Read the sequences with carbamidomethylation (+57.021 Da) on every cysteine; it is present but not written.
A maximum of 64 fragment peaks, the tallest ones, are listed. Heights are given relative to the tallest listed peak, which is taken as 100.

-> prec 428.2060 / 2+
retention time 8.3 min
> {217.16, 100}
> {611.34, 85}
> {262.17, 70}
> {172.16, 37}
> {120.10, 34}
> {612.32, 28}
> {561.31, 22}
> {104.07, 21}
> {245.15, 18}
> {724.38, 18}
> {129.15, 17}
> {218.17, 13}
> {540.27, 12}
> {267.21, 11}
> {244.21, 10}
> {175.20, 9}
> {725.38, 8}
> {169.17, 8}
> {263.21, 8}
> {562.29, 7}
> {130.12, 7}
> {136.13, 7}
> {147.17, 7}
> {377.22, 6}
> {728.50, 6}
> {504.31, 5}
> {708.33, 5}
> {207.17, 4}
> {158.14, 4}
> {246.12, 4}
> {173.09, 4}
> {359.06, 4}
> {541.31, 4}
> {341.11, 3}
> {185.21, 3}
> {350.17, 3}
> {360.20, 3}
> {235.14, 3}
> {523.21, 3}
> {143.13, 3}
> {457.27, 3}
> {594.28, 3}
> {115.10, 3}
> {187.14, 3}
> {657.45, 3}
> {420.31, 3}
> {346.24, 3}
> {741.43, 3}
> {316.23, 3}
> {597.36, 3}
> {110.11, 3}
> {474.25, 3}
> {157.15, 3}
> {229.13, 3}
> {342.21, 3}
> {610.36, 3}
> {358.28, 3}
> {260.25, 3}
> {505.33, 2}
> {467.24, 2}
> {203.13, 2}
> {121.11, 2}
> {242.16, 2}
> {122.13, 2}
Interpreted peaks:
| m/z | ion |
|---|---|
| 136.13 | immonium Y |
| 157.15 | y(1)-H2O |
| 158.14 | y(1)-NH3 |
| 175.20 | y(1) |
| 217.16 | a(2) |
| 244.21 | y(2)-H2O |
| 245.15 | b(2) |
| 262.17 | y(2) |
| 316.23 | b(3) |
| 377.22 | y(3) |
| 523.21 | y(4)-NH3 |
| 540.27 | y(4) |
| 541.31 | y(4) M+1 |
| 611.34 | y(5) |
| 612.32 | y(5) M+1 |
| 724.38 | y(6) |
| 725.38 | y(6) M+1 |
Suggested sequence: MIAYDSR [99%]
Formula: C36H58N10O12S
Precursor error: +2.1 ppm
Matched intensity: 56%
Cleavages seen: 6 of 6
From protein: DUF373 family protein (Nmar_1415, A9A3P9)
Species: Nitrosopumilus maritimus
Precursor neutral mass: 854.397 Da
Residues the ladder does not order: none

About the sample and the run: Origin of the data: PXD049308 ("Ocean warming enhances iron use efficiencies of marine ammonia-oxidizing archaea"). The biological source of the sample is Nitrosopumilus maritimus SCM1. Conditions of this sample: strain: SCM1; material: whole cells; medium: trace metal clean medium with 1 mM ammonia. Digested with trypsin. Mass spectrometer used: Orbitrap Fusion. Fragment m/z values are accurate only to about 0.5.